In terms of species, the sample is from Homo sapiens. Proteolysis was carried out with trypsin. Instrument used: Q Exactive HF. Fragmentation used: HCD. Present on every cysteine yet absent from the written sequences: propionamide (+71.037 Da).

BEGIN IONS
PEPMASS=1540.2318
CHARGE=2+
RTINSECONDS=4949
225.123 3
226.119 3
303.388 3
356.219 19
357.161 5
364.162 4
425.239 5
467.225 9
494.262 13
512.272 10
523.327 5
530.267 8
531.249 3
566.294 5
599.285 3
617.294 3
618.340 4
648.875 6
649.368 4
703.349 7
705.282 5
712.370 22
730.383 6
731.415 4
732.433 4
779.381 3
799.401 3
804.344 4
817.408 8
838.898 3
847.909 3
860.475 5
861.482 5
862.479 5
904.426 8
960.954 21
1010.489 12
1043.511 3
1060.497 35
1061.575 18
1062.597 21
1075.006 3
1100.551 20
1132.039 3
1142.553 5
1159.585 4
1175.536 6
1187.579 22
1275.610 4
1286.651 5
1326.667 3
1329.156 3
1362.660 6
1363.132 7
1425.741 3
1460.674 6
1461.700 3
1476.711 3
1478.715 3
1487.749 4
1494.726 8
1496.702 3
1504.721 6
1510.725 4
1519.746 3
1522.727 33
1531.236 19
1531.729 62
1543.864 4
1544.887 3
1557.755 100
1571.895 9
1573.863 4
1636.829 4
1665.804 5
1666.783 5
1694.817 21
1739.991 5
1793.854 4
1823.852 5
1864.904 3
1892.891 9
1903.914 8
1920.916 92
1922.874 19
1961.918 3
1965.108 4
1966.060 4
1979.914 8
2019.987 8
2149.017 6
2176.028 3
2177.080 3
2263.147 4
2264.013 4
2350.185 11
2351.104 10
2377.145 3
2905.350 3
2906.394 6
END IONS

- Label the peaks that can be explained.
  467.225 y3, 566.294 y4, 703.349 y5, 904.426 y7, 1100.551 y9, 1187.579 y10, 1286.651 y11, 1460.674 y12, 1557.755 y13, 779.381 y13++, 1694.817 y14, 847.909 y14++, 1823.852 y15, 1920.916 y16, 960.954 y16++, 2019.987 y17, 1010.489 y17++, 2149.017 y18, 1075.006 y18++, 1175.536 y20++, 1275.610 y22++, 356.219 b3, 530.267 b4, 617.294 b5, 730.383 b6, 817.408 b7, 1060.497 b9, 1159.585 b10, 1522.727 b13, 1892.891 b16, 1979.914 b17, 2176.028 b19, 1132.039 b20++, 2377.145 b21, 2905.350 b25, 838.898 y14-H2O++, 225.123 b2-H2O, 599.285 b5-H2O, 712.370 b6-H2O, 799.401 b7-H2O, 1142.553 b10-NH3, 1504.721 b13-H2O, 1961.918 b17-H2O, 1494.726 a13, 1864.904 a16, 1531.236 parent-H2O++, 1531.729 parent-NH3++, 364.162 int PEH

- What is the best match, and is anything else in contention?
  [+42.0106]-SLICSISNEVPEHPCVSPVSNHVYER (very high, 99%)

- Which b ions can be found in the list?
  b3, b4, b5, b6, b7, b9, b10, b13, b16, b17, b19, b20, b21 and b25.

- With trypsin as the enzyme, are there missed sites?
  No site was missed.

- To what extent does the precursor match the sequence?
  A theoretical m/z of 1540.2342 puts the error at -1.6 ppm.

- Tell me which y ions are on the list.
  y3, y4, y5, y7, y9, y10, y11, y12, y13, y14, y15, y16, y17, y18, y20 and y22.